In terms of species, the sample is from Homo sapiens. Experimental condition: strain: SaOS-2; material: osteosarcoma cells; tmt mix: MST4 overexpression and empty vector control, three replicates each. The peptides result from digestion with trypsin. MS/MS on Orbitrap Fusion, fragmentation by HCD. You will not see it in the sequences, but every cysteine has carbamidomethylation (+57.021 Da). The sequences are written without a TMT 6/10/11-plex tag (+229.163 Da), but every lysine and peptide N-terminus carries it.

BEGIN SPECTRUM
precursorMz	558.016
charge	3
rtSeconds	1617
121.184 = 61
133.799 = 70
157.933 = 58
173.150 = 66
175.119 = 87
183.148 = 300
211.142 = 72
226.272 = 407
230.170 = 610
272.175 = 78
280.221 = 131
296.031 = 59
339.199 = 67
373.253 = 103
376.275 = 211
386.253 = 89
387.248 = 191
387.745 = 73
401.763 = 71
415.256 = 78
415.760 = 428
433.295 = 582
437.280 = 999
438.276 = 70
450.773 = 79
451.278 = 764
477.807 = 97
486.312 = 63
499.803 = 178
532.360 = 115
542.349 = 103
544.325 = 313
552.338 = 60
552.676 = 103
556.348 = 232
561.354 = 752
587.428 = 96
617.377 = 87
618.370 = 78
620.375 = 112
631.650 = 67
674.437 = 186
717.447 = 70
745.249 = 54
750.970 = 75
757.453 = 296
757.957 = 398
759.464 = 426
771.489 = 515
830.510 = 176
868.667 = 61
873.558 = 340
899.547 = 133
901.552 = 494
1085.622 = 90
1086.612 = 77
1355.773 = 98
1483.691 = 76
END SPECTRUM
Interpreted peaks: 376.275 = y(1) +K, 433.295 = y(2) +G, 561.354 = y(3) +Q, 674.437 = y(4) +I, 771.489 = y(5) +P, 386.253 = y(5)²⁺, 899.547 = y(7) +GA, 1085.622 = y(9) +GE, 587.428 = b(1) +K, 387.248 = b(3)²⁺ +GE, 830.510 = b(4) +G, 415.760 = b(4)²⁺, 901.552 = b(5) +A, 451.278 = b(5)²⁺, 499.803 = b(6)²⁺ +P, 556.348 = b(7)²⁺ +I, 620.375 = b(8)²⁺ +Q, 544.325 = y(3)-NH3, 873.558 = a(5), 552.338 = parent-NH3³⁺, 183.148 = int. PI-CO, 211.142 = int. PI, 339.199 = int. PIQ, 230.170 = whole tag, 552.676 = parent-NH3³⁺ iso1
Potential peptides:
  KGEGAPIQGK (prob. 0.99)
Chemical formula: C66[13C]12H133N16[15N]3O20 | Calculated mass: 1671.0288 Da | Intensity explained: 60% | Backbone bonds with an ion: 8 of 9 | Source protein: Ribosome-binding protein 1 (RRBP1, Q9P2E9) | Position in protein: 539-548 | Organism: Homo sapiens | Precursor neutral mass: 1671.026 Da | Residues the ladder does not order: G2-E3